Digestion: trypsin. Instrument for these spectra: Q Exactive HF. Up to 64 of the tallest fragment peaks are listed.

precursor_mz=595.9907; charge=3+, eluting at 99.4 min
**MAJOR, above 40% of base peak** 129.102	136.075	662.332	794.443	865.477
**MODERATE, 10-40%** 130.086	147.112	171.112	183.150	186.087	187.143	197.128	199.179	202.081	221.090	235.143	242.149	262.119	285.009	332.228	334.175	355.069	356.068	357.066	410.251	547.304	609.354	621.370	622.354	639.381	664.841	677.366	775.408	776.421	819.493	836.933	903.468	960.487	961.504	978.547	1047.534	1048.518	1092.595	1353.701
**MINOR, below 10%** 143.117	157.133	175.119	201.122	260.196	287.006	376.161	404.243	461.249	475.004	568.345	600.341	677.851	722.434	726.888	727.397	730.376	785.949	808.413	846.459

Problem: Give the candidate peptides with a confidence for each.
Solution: IGYVGGFNIAGEYLGKK
Probability: 0.99

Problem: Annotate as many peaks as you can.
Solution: 136.075: Y immonium, 865.477: y8+, 794.443: y7+, 129.102: y1-H2O+, 677.366: y13++, 147.112: y1+, 1353.701: y13+, 903.468: b9-H2O+, 334.175: b3+, 171.112: b2+, 332.228: y3+, 242.149: internal-IAG, 836.933: y16++, 776.421: y7-H2O+, 1092.595: y10+, 130.086: y1-NH3+, 978.547: y9+, 262.119: internal-GGF, 376.161: internal-GGFN, 726.888: y14++, 808.413: b8+, 143.117: a2+

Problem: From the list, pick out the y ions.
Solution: y1, y3, y7, y8, y9, y10, y13, y14 and y16.

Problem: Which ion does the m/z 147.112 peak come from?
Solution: That peak, m/z 147.112, is y1+: the last residue (K), charge 1+.